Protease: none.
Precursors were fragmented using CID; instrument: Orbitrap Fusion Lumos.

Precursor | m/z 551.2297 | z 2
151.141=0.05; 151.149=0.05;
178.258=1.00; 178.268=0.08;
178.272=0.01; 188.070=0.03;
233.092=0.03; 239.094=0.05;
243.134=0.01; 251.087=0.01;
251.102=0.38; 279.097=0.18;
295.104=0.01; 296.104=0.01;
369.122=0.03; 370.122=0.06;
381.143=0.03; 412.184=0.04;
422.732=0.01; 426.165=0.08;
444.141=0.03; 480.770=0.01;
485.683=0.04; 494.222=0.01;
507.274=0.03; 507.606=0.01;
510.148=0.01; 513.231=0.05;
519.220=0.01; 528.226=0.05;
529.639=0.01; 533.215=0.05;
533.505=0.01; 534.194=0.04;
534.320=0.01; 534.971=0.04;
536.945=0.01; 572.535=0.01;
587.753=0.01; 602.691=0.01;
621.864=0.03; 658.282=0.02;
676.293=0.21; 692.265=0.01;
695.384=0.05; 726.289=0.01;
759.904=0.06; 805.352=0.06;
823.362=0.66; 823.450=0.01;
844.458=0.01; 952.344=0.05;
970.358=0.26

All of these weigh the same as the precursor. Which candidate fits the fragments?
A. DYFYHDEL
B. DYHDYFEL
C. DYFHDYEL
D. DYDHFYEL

A - DYFYHDEL. Matches (b and y ions) = 9 for A, 5 for B, 7 for C and 5 for D.

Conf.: 0.99
Matched peaks: 513.23 -> y4+; 676.29 -> y5+ +Y; 823.36 -> y6+ +F; 412.18 -> y6++; 279.10 -> b2+ +DY; 426.17 -> b3+ +F; 726.29 -> b5+ +YH; 970.36 -> b7+ +DE; 485.68 -> b7++; 243.13 -> y2-H2O+; 658.28 -> y5-H2O+; 805.35 -> y6-H2O+; 952.34 -> b7-H2O+; 251.10 -> a2+